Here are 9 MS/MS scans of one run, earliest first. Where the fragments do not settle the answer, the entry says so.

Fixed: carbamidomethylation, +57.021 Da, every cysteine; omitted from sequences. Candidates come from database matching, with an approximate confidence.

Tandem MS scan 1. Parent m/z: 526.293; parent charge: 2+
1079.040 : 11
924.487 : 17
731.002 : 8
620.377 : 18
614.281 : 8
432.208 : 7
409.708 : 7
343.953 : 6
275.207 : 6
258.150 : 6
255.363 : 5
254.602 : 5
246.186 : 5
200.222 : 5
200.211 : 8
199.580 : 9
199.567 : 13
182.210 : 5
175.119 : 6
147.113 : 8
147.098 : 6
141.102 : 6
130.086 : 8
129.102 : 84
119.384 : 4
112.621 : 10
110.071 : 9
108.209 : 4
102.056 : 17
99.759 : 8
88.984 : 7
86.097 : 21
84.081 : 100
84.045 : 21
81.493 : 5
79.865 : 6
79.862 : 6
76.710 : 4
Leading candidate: KTSDPFTKK
Posterior probability: 90%
Other candidates: nothing close
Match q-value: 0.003
Organism: Schistosoma mansoni
Annotated peaks: 84.081 is Imm-K-NH3, 129.102 is y1-H2O, 130.086 is y1-NH3, 147.113 is y1, 275.207 is y2, 432.208 is b4, 620.377 is y5

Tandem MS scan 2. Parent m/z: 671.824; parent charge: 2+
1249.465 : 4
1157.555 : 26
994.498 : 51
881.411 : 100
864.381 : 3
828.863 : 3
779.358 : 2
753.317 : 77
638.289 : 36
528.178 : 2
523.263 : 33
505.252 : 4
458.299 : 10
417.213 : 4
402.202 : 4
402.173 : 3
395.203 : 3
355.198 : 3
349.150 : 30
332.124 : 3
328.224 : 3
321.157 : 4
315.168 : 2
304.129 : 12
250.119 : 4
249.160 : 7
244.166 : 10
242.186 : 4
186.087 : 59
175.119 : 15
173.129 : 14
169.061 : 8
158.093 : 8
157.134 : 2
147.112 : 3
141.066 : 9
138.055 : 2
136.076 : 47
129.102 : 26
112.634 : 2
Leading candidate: ANYLKDDQYGR
Posterior probability: 99%
Other candidates: nothing close
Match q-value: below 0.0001
Annotated peaks: 136.076 is Imm-Y, 158.093 is a2, 169.061 is b2-NH3, 175.119 is y1, 186.087 is b2, 242.186 is internal LK, 321.157 is a3, 332.124 is b3-NH3, 349.150 is b3, 395.203 is y3, 505.252 is y4-H2O, 523.263 is y4, 638.289 is y5, 753.317 is y6, 864.381 is y7-NH3, 881.411 is y7, 994.498 is y8, 1157.555 is y9

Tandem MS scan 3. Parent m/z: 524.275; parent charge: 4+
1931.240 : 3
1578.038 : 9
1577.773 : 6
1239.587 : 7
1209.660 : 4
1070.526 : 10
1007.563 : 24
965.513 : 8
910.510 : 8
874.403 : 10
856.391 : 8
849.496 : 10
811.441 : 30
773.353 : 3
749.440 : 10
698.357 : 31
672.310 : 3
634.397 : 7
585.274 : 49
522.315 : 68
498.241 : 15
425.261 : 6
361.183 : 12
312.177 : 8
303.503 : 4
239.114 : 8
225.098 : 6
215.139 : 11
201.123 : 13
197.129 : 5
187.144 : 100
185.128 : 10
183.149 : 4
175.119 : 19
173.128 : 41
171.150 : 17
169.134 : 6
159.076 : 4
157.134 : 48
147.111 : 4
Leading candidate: AISINDKLNCSENLPIHR
Posterior probability: 90%
Other candidates: nothing close
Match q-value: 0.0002
Organism: Schistosoma mansoni
Annotated peaks: 157.134 is a2, 175.119 is y1, 185.128 is b2, 312.177 is y2, 425.261 is y3, 522.315 is y4, 749.440 is y6, 965.513 is y8, 1239.587 is y10, 1577.773 is y13-H2O

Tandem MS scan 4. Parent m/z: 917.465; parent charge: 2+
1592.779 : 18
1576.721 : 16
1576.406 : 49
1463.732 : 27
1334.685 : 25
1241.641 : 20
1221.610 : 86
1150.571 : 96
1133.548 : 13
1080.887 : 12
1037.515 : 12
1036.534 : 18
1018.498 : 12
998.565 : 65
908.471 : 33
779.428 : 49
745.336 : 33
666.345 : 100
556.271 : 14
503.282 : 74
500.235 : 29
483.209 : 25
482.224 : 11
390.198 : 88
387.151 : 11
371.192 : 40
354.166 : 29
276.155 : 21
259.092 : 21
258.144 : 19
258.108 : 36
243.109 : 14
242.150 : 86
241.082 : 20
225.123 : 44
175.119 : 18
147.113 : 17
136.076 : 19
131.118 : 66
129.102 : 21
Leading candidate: LQEELANQELYINEK
Posterior probability: 99%
Other candidates: nothing close
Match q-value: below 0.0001
Annotated peaks: 129.102 is y1-H2O, 136.076 is Imm-Y, 147.113 is y1, 225.123 is b2-NH3, 241.082 is internal EE-H2O, 242.150 is b2, 243.109 is internal NQ, 258.108 is internal QE, 258.144 is y2-H2O, 259.092 is internal EE, 276.155 is y2, 354.166 is b3-NH3, 371.192 is b3, 387.151 is internal QEE, 390.198 is y3, 482.224 is b4-H2O, 483.209 is b4-NH3, 500.235 is b4, 503.282 is y4, 666.345 is y5, 779.428 is y6, 908.471 is y7, 1036.534 is y8, 1133.548 is y9-NH3, 1150.571 is y9, 1221.610 is y10, 1334.685 is y11, 1463.732 is y12, 1592.779 is y13

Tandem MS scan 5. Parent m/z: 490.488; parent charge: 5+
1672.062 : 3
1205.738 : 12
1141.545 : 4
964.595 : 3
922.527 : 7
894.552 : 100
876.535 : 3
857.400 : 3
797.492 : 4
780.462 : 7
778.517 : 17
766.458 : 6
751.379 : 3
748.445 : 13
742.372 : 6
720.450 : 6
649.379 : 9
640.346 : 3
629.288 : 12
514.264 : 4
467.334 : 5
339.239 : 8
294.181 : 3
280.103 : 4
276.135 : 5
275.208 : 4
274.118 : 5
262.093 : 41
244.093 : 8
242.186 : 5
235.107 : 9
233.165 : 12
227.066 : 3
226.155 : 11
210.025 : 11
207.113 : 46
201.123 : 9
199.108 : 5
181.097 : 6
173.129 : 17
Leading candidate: ISFQDWPKIKPTIPGGRLPAVK
Posterior probability: 60%
Other candidates: something unlisted (40%)
Annotated peaks: 173.129 is a2, 201.123 is b2, 339.239 is internal PKI, 467.334 is internal PKIK, 797.492 is y8, 894.552 is y9, 1205.738 is y12, 1672.062 is y16

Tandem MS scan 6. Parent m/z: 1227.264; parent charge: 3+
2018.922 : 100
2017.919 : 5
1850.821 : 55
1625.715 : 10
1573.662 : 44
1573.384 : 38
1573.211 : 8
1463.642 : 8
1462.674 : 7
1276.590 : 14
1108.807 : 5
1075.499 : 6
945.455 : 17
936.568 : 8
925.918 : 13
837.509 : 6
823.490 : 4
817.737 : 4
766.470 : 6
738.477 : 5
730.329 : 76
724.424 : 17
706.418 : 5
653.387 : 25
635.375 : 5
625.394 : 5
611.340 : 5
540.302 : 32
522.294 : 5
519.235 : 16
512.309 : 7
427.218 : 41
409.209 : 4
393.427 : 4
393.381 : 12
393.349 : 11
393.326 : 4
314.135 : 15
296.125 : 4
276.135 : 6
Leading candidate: LPSEILLAVCDSYSLPAPQYGETTESKPNPSCR
Posterior probability: 90%
Other candidates: nothing close
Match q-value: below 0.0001
Annotated peaks: 296.125 is internal PSE-H2O, 314.135 is internal PSE, 409.209 is b4-H2O, 427.218 is b4, 512.309 is a5, 519.235 is y4, 522.294 is b5-H2O, 540.302 is b5, 625.394 is a6, 635.375 is b6-H2O, 653.387 is b6, 730.329 is y6, 738.477 is a7, 766.470 is b7, 837.509 is b8, 925.918 is y16++, 936.568 is b9, 945.455 is y8, 1276.590 is y11, 1462.674 is y13, 1625.715 is y14, 1850.821 is y16, 2018.922 is y18

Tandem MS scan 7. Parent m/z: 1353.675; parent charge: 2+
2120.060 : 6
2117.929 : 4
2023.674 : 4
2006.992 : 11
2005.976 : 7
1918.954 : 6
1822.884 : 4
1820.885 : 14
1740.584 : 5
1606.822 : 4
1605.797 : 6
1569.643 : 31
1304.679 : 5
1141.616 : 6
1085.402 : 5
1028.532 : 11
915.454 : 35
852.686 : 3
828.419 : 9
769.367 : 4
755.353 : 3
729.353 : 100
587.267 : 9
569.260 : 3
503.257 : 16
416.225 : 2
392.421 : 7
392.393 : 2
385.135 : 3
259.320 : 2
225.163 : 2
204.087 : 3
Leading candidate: DGTELALSVNTSDVYLLSVPESPSGR
Posterior probability: 90%
Other candidates: nothing close
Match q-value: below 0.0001
Organism: Schistosoma mansoni
Annotated peaks: 385.135 is b4-H2O, 416.225 is y4, 503.257 is y5, 569.260 is b6-H2O, 587.267 is b6, 729.353 is y7, 769.367 is b8-H2O, 828.419 is y8, 915.454 is y9, 1028.532 is y10, 1141.616 is y11, 1304.679 is y12, 1605.797 is y15, 1820.885 is y17, 2006.992 is y19, 2120.060 is y20

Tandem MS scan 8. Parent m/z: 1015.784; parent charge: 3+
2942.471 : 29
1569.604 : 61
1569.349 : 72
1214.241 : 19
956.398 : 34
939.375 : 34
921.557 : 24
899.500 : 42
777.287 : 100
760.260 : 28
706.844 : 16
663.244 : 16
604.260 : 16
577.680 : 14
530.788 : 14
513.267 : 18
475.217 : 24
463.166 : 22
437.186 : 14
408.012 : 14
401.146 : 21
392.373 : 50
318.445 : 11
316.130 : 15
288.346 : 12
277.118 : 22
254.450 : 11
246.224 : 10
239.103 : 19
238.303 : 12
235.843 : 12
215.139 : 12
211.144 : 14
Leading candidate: WEM[Oxidation]AENPIFESPTTNVLNPTFEENGY
Posterior probability: 60%
Other candidates: something unlisted (40%)
Annotated peaks: 239.103 is y2, 316.130 is b2, 463.166 is b3, 475.217 is internal PTFE, 513.267 is internal PTTNV, 604.260 is internal PTFEE, 663.244 is b5, 760.260 is b6-NH3, 777.287 is b6, 939.375 is y8-NH3, 956.398 is y8

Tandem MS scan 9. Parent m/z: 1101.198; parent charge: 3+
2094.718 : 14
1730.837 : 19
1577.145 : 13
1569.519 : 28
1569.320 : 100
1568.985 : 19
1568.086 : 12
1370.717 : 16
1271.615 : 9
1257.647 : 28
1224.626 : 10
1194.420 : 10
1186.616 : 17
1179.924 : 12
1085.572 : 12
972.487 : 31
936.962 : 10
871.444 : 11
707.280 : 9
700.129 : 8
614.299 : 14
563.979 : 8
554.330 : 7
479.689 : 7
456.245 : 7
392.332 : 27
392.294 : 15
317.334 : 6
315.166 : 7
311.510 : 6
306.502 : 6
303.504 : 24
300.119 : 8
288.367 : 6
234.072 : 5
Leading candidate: SQVSM[Oxidation]GAPSDIALEAVDEDIATLTASVHSASGR
Posterior probability: 90%
Other candidates: nothing close
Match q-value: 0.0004
Annotated peaks: 300.119 is internal PSD, 315.166 is b3, 614.299 is y6, 871.444 is y9, 972.487 is y10, 1085.572 is y11, 1186.616 is y12, 1257.647 is y13, 1370.717 is y14

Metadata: Sample origin: Schistosoma mansoni. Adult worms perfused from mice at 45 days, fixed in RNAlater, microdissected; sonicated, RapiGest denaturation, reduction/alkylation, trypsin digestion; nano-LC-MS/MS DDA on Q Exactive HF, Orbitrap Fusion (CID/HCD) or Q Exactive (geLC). The sample: material: esophageal fragment; time: adult, 45 days after mouse infection. Digestion of the proteins employed trypsin.